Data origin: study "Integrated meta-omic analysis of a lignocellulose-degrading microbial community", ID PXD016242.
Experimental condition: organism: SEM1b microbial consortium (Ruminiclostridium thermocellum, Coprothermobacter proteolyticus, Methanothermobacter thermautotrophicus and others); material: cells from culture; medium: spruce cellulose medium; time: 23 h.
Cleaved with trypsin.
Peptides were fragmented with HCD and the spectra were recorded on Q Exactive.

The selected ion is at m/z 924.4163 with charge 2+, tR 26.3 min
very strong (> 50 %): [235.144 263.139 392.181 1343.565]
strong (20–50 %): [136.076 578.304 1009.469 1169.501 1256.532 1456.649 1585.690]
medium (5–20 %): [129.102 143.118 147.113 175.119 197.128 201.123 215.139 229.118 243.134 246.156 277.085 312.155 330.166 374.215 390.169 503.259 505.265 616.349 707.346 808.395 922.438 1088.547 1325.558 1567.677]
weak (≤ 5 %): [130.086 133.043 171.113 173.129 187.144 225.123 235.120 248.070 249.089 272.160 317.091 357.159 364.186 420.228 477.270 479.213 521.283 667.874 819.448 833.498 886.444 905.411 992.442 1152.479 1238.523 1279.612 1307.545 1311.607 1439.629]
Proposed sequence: YVEISSC[Carbamidomethyl]SNTEGFQAR, very strong, 99%
Calculated mass: 1846.8156 Da
Precursor mass error: +1.3 ppm
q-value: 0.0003
Protein match: Serine--tRNA ligase (serS, B5Y8D8)
Taxon: Coprothermobacter proteolyticus
Measured neutral mass: 1846.818 Da
Order not fixed by the main ion series: Y1-V2
What each peak is:
m/z 175.12: y1
m/z 246.16: y2
m/z 374.22: y3
m/z 521.28: y4
m/z 578.30: y5
m/z 707.35: y6
m/z 808.40: y7
m/z 922.44: y8
m/z 1009.47: y9
m/z 1169.50: y10
m/z 1256.53: y11
m/z 1343.57: y12
m/z 1456.65: y13
m/z 1585.69: y14
m/z 263.14: b2
m/z 392.18: b3
m/z 505.27: b4
m/z 905.41: y8-17
m/z 992.44: y9-17
m/z 1152.48: y10-17
m/z 1238.52: y11-18
m/z 1325.56: y12-18
m/z 1439.63: y13-17
m/z 1567.68: y14-18
m/z 235.14: a2
m/z 364.19: a3
m/z 477.27: a4
m/z 173.13: internal IS-28
m/z 201.12: internal IS
m/z 215.14: internal EI-28
m/z 225.12: internal EI-18
m/z 229.12: internal VE
m/z 243.13: internal EI
m/z 248.07: internal SC[Carbamidomethyl]
m/z 312.16: internal EIS-18
m/z 330.17: internal EIS
m/z 133.04: immonium C(cam)
m/z 136.08: immonium Y